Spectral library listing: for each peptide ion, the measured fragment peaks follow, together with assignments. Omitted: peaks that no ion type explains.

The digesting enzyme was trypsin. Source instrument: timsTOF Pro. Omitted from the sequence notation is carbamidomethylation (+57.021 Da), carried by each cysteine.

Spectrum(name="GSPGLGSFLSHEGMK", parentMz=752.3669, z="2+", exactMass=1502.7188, x=[299.130, 335.171, 384.223, 394.204, 412.217, 451.228, 464.215, 546.756, 547.261, 601.273, 685.325, 688.306, 784.367, 801.387, 930.449, 948.455, 1035.488, 1074.502, 1092.507, 1169.556, 1205.589, 1262.616, 1341.654, 1359.666, 1446.703, 1503.724], intensity=[4, 2, 2, 2, 5, 1, 9, 1, 1, 8, 1, 13, 1, 13, 1, 11, 9, 4, 33, 1, 9, 16, 17, 100, 4, 9], annotation=["b4", "y3", "a5", "b5-H2O", "b5", "b6-H2O", "y4", "y10^2", "y10^2 isotope", "y5", "b8-H2O", "y6", "y7-NH3", "y7", "y8-H2O", "y8", "y9", "y10-H2O", "y10", "b12", "y11", "y12", "y13-H2O", "y13", "y14", "p"])
Probability correct: 99%

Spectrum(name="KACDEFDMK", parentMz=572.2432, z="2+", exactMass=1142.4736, x=[278.155, 302.619, 360.168, 393.176, 405.107, 475.196, 476.141, 540.250, 552.172, 576.245, 586.222, 604.240, 651.278, 669.287, 723.311, 751.304, 766.298, 784.319, 848.311, 866.333, 926.330, 997.376, 1015.377], intensity=[40, 13, 30, 17, 100, 42, 15, 75, 26, 23, 21, 20, 38, 60, 30, 92, 12, 16, 27, 98, 29, 39, 70], annotation=["y2", "b5^2", "b3", "y3", "internal CDE", "b4", "internal ACDE", "y4", "internal CDEF", "a5", "b5-H2O", "b5", "y5-H2O", "y5", "a6", "b6", "y6-H2O", "y6", "b7-H2O", "b7", "y7-H2O", "b8", "y8"])
Probability correct: 99%